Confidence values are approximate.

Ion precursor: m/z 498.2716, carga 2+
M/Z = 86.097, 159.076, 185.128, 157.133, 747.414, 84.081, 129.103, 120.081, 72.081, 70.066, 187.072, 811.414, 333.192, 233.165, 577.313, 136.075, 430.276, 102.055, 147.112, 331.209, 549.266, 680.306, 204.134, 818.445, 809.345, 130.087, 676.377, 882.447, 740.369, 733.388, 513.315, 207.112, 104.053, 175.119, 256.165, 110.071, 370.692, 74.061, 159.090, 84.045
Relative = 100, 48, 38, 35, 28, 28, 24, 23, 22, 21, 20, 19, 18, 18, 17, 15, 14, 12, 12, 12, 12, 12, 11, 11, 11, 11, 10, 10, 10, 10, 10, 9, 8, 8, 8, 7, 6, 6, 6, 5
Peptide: LAAYM[Oxidation]VGVR
Est. probability: 99%
PTMs: oxidation on M5; Molecular formula: C44H74N12O12S; Precursor mass error: +1.7 ppm; Explained intensity: 54%; Cleavages seen: 7 of 8; Species: Bacillus atrophaeus
Ions assigned:
m/z 72.081: imm V
m/z 86.097: imm L/I
m/z 104.053: imm M
m/z 136.075: imm Y
m/z 157.133: a2
m/z 175.119: y1
m/z 185.128: b2
m/z 256.165: b3
m/z 331.209: y3
m/z 370.692: y6²⁺
m/z 430.276: y4
m/z 513.315: y5-CH4SO
m/z 577.313: y5
m/z 676.377: y6-CH4SO
m/z 740.369: y6
m/z 747.414: y7-CH4SO
m/z 811.414: y7
m/z 818.445: y8-CH4SO
m/z 882.447: y8

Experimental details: The sample was taken from Bacillus atrophaeus ATCC 9372. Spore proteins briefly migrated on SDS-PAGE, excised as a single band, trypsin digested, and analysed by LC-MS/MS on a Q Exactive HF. Conditions of this sample: strain: ATCC 9372; material: spores; extract: SDS-PAGE single band, trypsin digest. The proteins underwent trypsin digestion. The instrument was Q Exactive HF.